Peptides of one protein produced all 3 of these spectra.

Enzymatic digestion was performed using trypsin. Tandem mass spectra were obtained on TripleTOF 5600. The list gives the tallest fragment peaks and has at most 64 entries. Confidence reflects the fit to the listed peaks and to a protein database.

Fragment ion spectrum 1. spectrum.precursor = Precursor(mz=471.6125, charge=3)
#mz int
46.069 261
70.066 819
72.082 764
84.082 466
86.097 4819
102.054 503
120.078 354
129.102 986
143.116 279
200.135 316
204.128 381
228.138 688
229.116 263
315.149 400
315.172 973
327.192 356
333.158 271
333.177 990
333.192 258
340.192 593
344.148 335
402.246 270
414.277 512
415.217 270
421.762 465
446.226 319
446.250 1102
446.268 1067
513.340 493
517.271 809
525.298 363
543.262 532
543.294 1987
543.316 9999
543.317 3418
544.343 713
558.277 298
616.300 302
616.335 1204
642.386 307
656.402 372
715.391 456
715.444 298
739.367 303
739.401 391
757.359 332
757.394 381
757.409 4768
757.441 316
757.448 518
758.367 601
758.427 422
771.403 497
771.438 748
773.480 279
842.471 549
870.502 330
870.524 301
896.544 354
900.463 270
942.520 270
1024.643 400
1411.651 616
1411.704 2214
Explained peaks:
204.128 y2
333.177 y3
446.268 y4
543.316 y5
656.402 y6
771.438 y7
900.463 y8
200.135 b2
414.277 b4
513.340 b5
642.386 b6
757.409 b7
870.502 b8
129.102 y1-18
315.172 y3-18
525.298 y5-18
739.401 b7-18
229.116 int. VE
340.192 int. PLE
344.148 int. VED
70.066 immonium P
72.082 immonium V
84.082 immonium K-17
86.097 immonium L/I
102.054 immonium E
Call: AKLTVEDLPLEGK
Certainty: near certain, 99%

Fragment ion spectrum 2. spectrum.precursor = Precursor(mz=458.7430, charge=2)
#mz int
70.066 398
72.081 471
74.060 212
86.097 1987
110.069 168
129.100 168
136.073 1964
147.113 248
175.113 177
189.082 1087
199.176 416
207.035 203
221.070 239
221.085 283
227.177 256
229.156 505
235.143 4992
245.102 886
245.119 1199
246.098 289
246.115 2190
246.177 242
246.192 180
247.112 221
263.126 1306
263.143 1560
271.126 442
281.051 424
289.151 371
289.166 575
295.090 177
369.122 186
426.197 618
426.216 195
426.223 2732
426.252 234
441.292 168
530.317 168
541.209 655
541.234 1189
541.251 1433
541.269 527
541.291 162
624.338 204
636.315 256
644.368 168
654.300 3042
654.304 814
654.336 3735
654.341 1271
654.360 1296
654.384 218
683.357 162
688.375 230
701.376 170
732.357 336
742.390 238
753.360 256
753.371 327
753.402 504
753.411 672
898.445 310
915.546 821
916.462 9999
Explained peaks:
175.113 y1
289.166 y3
426.223 y4
541.251 y5
271.126 y5^2+
654.336 y6
753.402 y7
263.143 b2
636.315 y6-18
235.143 a2
916.462 precursor
72.081 immonium V
86.097 immonium L/I
110.069 immonium H
136.073 immonium Y
Call: YVIDHGGR
Certainty: near certain, 99%

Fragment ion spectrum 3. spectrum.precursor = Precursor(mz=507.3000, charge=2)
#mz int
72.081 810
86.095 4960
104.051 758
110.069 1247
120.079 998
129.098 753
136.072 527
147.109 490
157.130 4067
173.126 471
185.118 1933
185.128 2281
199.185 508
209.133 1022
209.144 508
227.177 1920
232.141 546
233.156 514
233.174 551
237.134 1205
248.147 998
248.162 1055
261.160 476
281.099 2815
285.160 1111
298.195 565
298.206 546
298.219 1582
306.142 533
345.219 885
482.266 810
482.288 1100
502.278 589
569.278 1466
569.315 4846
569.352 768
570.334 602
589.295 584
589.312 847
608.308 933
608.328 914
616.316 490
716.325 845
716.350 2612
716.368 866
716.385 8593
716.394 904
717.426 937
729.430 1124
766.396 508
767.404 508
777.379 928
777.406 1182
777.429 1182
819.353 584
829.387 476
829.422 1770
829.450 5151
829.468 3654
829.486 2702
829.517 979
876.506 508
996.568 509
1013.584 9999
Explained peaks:
232.141 y2
345.219 y3
482.288 y4
569.315 y5
285.160 y5^2+
716.385 y6
829.468 y7
185.128 b2
298.219 b3
157.130 a2
1013.584 precursor
86.095 immonium L/I
110.069 immonium H
120.079 immonium F
Call: AILFSHLGR
Certainty: near certain, 99%

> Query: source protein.
Phosphoglycerate kinase (pgk, B2G616, Limosilactobacillus reuteri).

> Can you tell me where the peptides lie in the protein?
AKLTVEDLPLEGK (2-14), YVIDHGGR (46-53), AILFSHLGR (54-62).

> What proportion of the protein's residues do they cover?
That is 30 of 401 residues, so 7%.